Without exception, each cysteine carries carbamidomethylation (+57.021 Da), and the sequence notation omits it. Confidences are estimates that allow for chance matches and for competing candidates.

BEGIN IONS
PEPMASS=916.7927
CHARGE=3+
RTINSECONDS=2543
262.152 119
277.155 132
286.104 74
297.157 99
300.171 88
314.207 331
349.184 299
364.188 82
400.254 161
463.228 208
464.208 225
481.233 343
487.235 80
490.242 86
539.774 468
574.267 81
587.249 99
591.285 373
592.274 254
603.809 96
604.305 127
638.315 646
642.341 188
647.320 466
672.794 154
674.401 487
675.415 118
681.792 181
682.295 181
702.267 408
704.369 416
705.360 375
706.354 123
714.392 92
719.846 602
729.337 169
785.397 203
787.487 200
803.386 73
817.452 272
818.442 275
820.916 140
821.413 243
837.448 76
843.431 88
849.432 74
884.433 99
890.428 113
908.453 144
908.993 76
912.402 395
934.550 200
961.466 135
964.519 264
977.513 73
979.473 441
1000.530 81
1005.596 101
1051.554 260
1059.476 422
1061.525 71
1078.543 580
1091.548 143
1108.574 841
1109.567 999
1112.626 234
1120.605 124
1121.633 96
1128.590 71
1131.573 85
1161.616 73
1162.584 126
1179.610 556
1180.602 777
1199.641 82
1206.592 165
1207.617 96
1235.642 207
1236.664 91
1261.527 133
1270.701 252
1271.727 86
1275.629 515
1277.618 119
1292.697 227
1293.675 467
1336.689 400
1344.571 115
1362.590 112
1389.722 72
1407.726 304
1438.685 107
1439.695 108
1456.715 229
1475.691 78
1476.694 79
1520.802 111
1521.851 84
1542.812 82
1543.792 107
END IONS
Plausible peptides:
- TPPPADELSAVQSYLAGSFLLQNSSR | 90%
Precursor error: -7.4 ppm
Matched intensity: 28%
Backbone bonds with an ion: 15 of 25
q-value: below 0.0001
Protein: Peptidase, M16 (Pitrilysin) family (MXAN_1624, Q1DBU7)
Position in protein: 377-402
Taxon: Myxococcus xanthus
Residues whose order the peaks leave open: T1-L8, S9-A10, S13-Y14, S25-R26
Peaks accounted for: y2 262.152 | y3 349.184 | internal SYL 364.188 | y4 463.228 | y5 591.285 | y6 704.369 | b8-H2O 803.386 | y7 817.452 | b8 821.413 | b9-H2O 890.428 | b10-H2O 961.466 | y8 964.519 | b10 979.473 | y9 1051.554 | b11 1078.543 | y10-NH3 1091.548 | y10 1108.574 | y11-NH3 1162.584 | y11 1179.610 | b12 1206.592 | y12 1292.697 | b14-H2O 1438.685 | b14-H2O iso1 1439.695

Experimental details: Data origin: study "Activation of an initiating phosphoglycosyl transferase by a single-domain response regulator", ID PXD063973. Sample from Myxococcus xanthus DK 1622. Enzymatic digestion was performed using trypsin. Note that the data were acquired on Orbitrap Exploris 480 with HCD fragmentation.